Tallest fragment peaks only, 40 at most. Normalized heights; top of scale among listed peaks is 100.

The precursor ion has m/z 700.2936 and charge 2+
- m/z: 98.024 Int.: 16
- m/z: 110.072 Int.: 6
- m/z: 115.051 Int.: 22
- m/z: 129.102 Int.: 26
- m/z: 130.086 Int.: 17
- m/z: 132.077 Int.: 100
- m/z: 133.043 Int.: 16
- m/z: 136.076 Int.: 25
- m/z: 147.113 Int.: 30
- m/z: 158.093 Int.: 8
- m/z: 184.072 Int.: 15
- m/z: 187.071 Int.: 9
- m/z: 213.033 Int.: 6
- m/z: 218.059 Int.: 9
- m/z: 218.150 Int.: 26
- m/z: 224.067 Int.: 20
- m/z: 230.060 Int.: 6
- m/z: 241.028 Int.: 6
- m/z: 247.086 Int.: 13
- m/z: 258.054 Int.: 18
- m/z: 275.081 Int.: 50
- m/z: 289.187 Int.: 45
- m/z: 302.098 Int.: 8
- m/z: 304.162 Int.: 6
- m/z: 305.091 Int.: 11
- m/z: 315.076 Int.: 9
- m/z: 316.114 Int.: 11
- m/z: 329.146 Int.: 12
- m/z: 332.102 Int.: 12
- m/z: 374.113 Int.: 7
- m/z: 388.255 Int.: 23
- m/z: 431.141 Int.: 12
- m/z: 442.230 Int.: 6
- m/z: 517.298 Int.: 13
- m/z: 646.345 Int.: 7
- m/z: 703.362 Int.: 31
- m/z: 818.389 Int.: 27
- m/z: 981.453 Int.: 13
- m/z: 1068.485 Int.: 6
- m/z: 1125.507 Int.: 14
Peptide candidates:
- NC[Carbamidomethyl]GSYN[Deamidated]GEEVAAK (0.99)
Mods: carbamidomethylation on C2 and deamidation on N6 | Precursor mass error: +0.3 ppm | Share of listed intensity explained: 67% | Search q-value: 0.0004 | Protein match: Large ribosomal subunit protein bL32 (rpmF, P66209) | Protein's organism: Staphylococcus aureus | Observed mass: 1398.573 Da | Order taken from the database: N1-C2
Matched peaks:
y1+: 147.113
y2+: 218.150
y3+: 289.187
y4+: 388.255
y5+: 517.298
y6+: 646.345
y7+: 703.362
y8+: 818.389
y9+: 981.453
y10+: 1068.485
y11+: 1125.507
b2+: 275.081
b3+: 332.102
y1-H2O+: 129.102
y1-NH3+: 130.086
b2-NH3+: 258.054
b3-NH3+: 315.076
a2+: 247.086
internal-GE: 187.071
internal-C[Carbamidomethyl]G: 218.059
internal-N[Deamidated]GE: 302.098
internal-C[Carbamidomethyl]GS: 305.091
internal-GEE: 316.114
internal-N[Deamidated]GEE: 431.141
immonium C(cam): 133.043
immonium Y: 136.076

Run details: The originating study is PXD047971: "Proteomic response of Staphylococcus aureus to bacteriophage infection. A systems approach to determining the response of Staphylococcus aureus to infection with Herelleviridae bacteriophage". Species: Staphylococcus aureus. Recorded for this sample: strain: SA191REV (sequence type 239); material: cells; medium: LB. Proteins were cut into peptides with trypsin. Acquisition instrument: Q Exactive HF.